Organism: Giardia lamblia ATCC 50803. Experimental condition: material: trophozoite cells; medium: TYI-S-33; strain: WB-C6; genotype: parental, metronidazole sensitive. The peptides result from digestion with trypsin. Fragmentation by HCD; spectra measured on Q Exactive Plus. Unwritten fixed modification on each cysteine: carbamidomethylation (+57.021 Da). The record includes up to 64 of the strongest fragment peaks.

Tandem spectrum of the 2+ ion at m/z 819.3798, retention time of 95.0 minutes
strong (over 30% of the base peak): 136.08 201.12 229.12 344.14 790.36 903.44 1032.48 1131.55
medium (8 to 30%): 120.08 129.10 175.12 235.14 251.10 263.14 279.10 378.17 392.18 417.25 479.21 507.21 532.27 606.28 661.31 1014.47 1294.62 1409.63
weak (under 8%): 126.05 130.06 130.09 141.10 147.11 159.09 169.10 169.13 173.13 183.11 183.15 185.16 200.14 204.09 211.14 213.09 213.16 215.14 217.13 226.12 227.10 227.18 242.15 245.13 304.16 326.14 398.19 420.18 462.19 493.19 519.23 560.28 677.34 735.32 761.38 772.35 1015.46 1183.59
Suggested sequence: DLDYVEIEEDIER (prob. 0.99)
Modifications: none; Calculated mass: 1636.7468 Da; Precursor mass error: -1.1 ppm; Intensity explained: 82%; Measured neutral mass: 1636.745 Da
Annotation:
m/z 136.08: imm(Y)
m/z 175.12: y1
m/z 201.12: a2
m/z 229.12: b2
m/z 235.14: int YV-CO
m/z 251.10: int DY-CO
m/z 263.14: int YV
m/z 279.10: int DY
m/z 304.16: y2
m/z 326.14: b3-H2O
m/z 344.14: b3
m/z 378.17: int DYV
m/z 392.18: int LDY
m/z 417.25: y3
m/z 479.21: a4
m/z 507.21: b4
m/z 532.27: y4
m/z 606.28: b5
m/z 661.31: y5
m/z 735.32: b6
m/z 772.35: y6-H2O
m/z 790.36: y6
m/z 903.44: y7
m/z 1014.47: y8-H2O
m/z 1015.46: y8-NH3
m/z 1032.48: y8
m/z 1131.55: y9
m/z 1294.62: y10
m/z 1409.63: y11